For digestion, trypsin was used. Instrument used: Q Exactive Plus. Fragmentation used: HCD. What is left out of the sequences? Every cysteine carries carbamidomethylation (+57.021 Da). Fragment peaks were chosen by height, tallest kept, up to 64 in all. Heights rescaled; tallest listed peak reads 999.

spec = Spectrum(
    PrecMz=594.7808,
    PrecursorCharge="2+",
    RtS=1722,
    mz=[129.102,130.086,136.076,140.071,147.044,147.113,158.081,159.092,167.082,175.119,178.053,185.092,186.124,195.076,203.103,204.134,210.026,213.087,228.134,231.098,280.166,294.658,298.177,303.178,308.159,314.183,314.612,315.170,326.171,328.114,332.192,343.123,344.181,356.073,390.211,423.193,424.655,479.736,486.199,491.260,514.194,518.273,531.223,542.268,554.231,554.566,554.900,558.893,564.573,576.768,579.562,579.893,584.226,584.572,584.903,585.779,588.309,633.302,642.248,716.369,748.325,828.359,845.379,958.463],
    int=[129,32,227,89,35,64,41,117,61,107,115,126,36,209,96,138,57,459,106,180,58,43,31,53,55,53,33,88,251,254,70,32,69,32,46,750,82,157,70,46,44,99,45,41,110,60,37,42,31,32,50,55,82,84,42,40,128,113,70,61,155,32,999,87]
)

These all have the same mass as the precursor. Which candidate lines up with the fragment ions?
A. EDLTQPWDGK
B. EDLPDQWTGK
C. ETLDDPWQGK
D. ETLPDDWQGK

ETLPDDWQGK, labeled D.

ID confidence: 99%
Peaks accounted for:
147.113	y(1)
204.134	y(2)
332.192	y(3)
518.273	y(4)
633.302	y(5)
748.325	y(6)
845.379	y(7)
423.193	y(7) 2+
958.463	y(8)
479.736	y(8) 2+
231.098	b(2)
344.181	b(3)
129.102	y(1)-H2O
130.086	y(1)-NH3
186.124	y(2)-H2O
314.183	y(3)-H2O
315.170	y(3)-NH3
828.359	y(7)-NH3
213.087	b(2)-H2O
326.171	b(3)-H2O
203.103	a(2)
585.779	precursor-H2O 2+
328.114	int PDD
514.194	int PDDW
642.248	int PDDWQ
159.092	immonium W